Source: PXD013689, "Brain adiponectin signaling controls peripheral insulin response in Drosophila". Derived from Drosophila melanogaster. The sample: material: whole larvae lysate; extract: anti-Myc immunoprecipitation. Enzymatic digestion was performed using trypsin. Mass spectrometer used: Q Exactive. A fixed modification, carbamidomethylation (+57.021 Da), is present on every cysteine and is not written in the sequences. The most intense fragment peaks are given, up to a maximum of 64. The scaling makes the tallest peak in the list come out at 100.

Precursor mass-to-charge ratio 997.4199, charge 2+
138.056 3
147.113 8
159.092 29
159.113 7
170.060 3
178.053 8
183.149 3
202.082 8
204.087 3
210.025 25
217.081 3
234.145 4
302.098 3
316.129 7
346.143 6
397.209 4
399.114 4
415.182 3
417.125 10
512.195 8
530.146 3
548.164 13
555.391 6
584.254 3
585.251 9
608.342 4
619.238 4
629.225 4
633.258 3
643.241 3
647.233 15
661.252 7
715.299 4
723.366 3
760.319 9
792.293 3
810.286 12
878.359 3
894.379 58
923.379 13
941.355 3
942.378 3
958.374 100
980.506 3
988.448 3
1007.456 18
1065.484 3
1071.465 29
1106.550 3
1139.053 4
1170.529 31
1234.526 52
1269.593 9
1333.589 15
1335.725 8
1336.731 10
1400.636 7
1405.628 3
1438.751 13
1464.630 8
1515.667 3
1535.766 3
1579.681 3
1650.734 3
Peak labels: 958.374 [y7], 1071.465 [y8 +L], 1234.526 [y9 +Y], 1333.589 [y10 +V], 1464.630 [y11 +M], 1579.681 [y12 +D], 415.182 [b4], 661.252 [b6 +DM], 760.319 [b7 +V], 923.379 [b8 +Y], 894.379 [y7-64], 941.355 [y7-17], 1007.456 [y8-64], 1170.529 [y9-64], 1269.593 [y10-64], 1400.636 [y11-64], 1515.667 [y12-64], 512.195 [b5-18], 643.241 [b6-18], 633.258 [a6], 302.098 [internal N[Deamidated]GE], 346.143 [internal DMV], 417.125 [internal N[Deamidated]GED]
Sequences that fit:
* IN[Deamidated]GEDMVYLPSYEM[Oxidation]CR (prob. 75%)
* IN[Deamidated]GEDMVYLP[Oxidation]SYEMCR (prob. 10%)
These differ only in where the modification sits.
Source protein: Protein smoothened (smo, P91682)